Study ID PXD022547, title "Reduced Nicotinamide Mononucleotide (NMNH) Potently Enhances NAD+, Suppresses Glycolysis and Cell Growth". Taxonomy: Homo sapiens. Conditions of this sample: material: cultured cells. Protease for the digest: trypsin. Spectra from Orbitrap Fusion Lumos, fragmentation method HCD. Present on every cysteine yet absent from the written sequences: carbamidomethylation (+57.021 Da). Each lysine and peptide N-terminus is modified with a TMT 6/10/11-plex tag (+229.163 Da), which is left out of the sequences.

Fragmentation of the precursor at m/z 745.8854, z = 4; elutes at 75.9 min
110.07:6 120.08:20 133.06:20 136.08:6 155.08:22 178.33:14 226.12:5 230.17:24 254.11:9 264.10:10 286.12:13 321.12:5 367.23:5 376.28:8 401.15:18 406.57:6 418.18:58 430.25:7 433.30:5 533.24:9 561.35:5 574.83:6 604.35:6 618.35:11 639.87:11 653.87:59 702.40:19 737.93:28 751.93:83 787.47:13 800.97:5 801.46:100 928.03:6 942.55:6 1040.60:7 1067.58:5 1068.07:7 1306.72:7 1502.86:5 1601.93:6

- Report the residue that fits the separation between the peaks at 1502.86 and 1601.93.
  The gap amounts to 99.07; the matching residue is valine (V) at residue mass 99.07.

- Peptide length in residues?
  Residue count: 25.

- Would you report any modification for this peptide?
  No, nothing to report.

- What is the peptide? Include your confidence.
  HGGYKFSAPVVPSSFNFGGPAPGMN
How sure: almost certain

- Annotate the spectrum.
  133.06: y1 +N
264.10: y2 +M
321.12: y3 +G
418.18: y4 +P
367.23: b1 +H
574.83: b6++
618.35: b7++ +S
1306.72: b8 +A
653.87: b8++
702.40: b9++ +P
1502.86: b10 +V
751.93: b10++
1601.93: b11 +V
801.46: b11++
1067.58: b16++
401.15: y4-NH3
928.03: b14-H2O++
155.08: int GP
226.12: int GPA
286.12: int PGM
533.24: int PSSFN
110.07: Imm-H
120.08: Imm-F
136.08: Imm-Y
230.17: intact tag
1068.07: b16++ M+1